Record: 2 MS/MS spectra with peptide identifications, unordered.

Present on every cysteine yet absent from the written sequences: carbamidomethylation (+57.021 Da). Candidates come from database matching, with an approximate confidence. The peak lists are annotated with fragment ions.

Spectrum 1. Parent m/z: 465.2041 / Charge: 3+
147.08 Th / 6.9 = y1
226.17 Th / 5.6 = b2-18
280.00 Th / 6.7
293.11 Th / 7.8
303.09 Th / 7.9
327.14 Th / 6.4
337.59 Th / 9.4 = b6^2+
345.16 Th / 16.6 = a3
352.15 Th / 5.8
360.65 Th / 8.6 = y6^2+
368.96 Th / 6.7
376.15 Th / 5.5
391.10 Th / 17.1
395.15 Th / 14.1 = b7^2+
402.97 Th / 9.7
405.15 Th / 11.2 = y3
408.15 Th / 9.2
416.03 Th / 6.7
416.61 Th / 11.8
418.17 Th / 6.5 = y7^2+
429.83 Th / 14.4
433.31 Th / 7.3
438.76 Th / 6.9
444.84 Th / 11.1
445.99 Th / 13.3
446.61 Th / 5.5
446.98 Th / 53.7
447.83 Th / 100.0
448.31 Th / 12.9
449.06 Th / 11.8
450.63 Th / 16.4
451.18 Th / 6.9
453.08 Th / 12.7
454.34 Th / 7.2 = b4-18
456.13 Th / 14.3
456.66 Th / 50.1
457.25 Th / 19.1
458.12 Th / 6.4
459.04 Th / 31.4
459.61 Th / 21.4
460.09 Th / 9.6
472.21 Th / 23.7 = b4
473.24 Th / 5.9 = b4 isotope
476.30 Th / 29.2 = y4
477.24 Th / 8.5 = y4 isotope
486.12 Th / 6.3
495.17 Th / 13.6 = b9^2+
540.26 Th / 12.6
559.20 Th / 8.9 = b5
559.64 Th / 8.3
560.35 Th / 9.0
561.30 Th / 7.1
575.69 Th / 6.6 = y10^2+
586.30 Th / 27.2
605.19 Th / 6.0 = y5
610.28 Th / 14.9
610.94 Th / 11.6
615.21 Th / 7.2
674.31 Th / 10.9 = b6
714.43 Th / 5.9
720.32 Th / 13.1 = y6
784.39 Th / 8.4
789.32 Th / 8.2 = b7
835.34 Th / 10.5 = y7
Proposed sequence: DKEVSDDEAEEK
Certainty: 99%
Alternatives: none in contention

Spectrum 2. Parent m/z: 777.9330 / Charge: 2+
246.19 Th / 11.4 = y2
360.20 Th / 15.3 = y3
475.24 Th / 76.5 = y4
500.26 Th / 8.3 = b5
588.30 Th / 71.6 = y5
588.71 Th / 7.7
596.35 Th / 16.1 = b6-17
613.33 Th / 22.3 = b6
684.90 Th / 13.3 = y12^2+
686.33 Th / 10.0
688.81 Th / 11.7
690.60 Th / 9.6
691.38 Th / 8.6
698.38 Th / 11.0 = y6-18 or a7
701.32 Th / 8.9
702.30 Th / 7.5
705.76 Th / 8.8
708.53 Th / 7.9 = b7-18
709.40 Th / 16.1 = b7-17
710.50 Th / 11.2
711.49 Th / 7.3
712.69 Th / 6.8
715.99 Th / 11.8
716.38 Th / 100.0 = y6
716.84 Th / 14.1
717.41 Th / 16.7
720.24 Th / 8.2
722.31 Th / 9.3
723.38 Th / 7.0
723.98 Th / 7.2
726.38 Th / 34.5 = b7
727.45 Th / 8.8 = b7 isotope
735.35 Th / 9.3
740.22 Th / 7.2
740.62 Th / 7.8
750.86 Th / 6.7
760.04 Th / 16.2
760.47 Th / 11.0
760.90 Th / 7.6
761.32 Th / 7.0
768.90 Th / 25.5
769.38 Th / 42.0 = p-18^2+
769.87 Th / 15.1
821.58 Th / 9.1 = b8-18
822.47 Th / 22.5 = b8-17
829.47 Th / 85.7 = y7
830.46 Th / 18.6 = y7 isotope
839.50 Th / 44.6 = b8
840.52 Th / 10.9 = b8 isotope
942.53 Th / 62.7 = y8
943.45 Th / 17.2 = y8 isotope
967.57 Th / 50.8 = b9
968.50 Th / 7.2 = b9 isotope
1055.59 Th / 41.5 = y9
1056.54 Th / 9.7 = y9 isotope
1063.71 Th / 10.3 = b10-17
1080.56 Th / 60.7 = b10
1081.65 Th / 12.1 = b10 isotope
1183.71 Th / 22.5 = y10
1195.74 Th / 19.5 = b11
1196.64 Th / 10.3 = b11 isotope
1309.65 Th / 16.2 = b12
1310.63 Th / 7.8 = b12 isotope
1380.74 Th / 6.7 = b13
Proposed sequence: VSNAQLLLQIDNAR
Certainty: 99%
Alternatives: none in contention

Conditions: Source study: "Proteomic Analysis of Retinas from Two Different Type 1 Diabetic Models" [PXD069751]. Organism of origin: Mus musculus. The digesting enzyme was trypsin. The fragmentation method was CID, and the measurements were made on Orbitrap Eclipse. Fragment masses are of low resolution, good to about 0.5 m/z.